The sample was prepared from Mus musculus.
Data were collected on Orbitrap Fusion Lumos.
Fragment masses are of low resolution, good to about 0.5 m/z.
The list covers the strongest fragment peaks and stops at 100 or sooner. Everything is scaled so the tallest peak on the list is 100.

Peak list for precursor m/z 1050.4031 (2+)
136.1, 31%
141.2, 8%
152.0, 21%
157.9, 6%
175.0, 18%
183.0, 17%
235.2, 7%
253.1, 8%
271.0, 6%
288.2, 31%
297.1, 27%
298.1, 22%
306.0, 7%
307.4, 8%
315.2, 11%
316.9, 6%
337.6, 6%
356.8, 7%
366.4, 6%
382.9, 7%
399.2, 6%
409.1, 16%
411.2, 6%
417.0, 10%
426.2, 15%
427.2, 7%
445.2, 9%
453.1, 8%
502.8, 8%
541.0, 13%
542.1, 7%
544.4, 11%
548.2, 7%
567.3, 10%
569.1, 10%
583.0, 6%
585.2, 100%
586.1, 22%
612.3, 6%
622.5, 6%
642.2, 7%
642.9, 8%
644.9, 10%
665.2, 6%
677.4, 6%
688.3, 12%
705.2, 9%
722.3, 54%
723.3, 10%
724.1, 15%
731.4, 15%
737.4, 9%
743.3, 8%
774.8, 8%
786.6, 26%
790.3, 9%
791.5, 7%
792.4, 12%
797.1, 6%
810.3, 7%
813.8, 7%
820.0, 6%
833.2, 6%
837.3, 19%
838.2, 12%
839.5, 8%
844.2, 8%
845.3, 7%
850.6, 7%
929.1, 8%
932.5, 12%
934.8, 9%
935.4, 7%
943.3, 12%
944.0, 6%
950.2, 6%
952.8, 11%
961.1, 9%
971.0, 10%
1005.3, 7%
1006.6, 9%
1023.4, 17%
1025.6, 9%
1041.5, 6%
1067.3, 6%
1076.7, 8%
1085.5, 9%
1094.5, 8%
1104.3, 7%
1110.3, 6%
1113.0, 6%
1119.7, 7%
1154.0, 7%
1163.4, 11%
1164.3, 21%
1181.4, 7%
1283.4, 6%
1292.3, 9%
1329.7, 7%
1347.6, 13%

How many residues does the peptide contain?
18 residues in total.

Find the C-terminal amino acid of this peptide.
Residue: arginine (R).

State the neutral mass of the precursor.
Evaluating 2 × (m/z − 1.00728) gives 2098.792 Da.

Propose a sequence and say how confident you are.
EANELS[+79.9663]DS[+79.9663]AGEDHPAELR - confident

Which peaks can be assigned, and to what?
y(1)-NH3 at 157.9 | y(1) at 175.0 | b(2)-H2O at 183.0 | y(2)-NH3 at 271.0 | y(2) at 288.2 | b(3)-H2O at 297.1 | y(3)-H2O at 399.2 | y(3) at 417.0 | b(4)-H2O at 426.2 | y(5)-H2O at 567.3 | y(5) at 585.2 | y(5) isotope at 586.1 | y(6)-NH3 at 705.2 | y(6) at 722.3 | y(6) isotope at 723.3 | b(6) at 724.1 | y(7) at 837.3 | y(7) isotope at 838.2 | y(15)-H3PO4^2+ at 844.2 | y(16)^2+ at 950.2 | y(9)-H2O at 1005.3 | y(9) at 1023.4 | p-H2O^2+ at 1041.5 | y(10) at 1094.5 | y(11)-H3PO4 at 1163.4

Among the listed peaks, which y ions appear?
y1, y2, y3, y5, y6, y7, y9, y10 and y16.